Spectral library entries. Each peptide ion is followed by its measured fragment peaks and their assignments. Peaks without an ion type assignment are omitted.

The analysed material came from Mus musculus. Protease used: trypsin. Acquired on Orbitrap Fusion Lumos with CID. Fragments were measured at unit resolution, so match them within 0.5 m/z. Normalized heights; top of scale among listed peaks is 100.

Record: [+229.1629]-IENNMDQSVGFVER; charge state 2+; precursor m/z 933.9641
343.23: 14.94 = b1
472.35: 16.80 = b2
607.38: 15.38 = y5
700.44: 15.09 = b4
706.47: 9.47 = y6
793.40: 17.05 = y7
831.49: 15.64 = b5
903.54: 16.55 = y8-H2O
904.47: 25.37 = y8-NH3
921.55: 89.26 = y8
946.50: 100.00 = b6
947.45: 10.68 = b6 iso1
1036.55: 10.82 = y9
1074.60: 9.97 = b7
1143.53: 9.95 = b8-H2O
1161.59: 17.68 = b8
1167.62: 10.71 = y10
1242.61: 9.47 = b9-H2O
1260.74: 16.41 = b9
1281.64: 15.83 = y11
1317.70: 11.60 = b10
1395.68: 36.16 = y12
1396.75: 8.05 = y12 iso1
1464.77: 9.79 = b11
1524.75: 41.19 = y13
1525.78: 8.16 = y13 iso1
1563.86: 8.36 = b12
1692.83: 22.67 = b13
Assignment confidence: near certain

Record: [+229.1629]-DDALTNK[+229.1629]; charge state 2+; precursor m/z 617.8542
345.10: 21.67 = b1
376.30: 27.50 = y1
460.25: 97.00 = b2
461.17: 17.40 = b2 iso1
490.31: 15.68 = y2
531.22: 21.62 = b3
591.27: 44.74 = y3
592.33: 14.20 = y3 iso1
609.06: 100.00 = precursor-H2O++
644.39: 34.48 = b4
704.40: 25.06 = y4
775.52: 90.61 = y5
776.46: 19.21 = y5 iso1
859.40: 16.82 = b6
890.58: 27.47 = y6
Assignment confidence: near certain

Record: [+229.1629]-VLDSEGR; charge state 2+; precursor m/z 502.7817
158.10: 4.81 = y1-NH3
215.11: 6.05 = y2-NH3
232.18: 41.99 = y2
301.25: 18.58 = a1
329.24: 9.47 = b1
442.36: 5.88 = b2
443.37: 2.08 = b2 iso1
448.26: 85.21 = y4
449.22: 3.24 = y4 iso1
493.90: 18.93 = precursor-H2O++
546.26: 2.28 = y5-NH3
557.39: 100.00 = b3
558.30: 7.65 = b3 iso1
563.34: 4.53 = y5
626.32: 2.04 = b4-H2O
644.36: 5.43 = b4
676.35: 12.35 = y6
755.52: 5.14 = b5-H2O
773.46: 64.01 = b5
774.36: 5.73 = b5 iso1
830.45: 10.67 = b6
Assignment confidence: near certain

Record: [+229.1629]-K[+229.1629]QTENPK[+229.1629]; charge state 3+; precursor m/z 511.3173
358.45: 17.19 = b2++ or y1-H2O
376.35: 14.60 = y1
530.69: 69.61 = b5++
587.43: 24.47 = y3 or b1
687.73: 100.00 = a2
716.42: 8.75 = y4
717.43: 5.21 = y4 iso1
1059.78: 6.88 = b5
1060.78: 4.41 = b5 iso1
Assignment confidence: near certain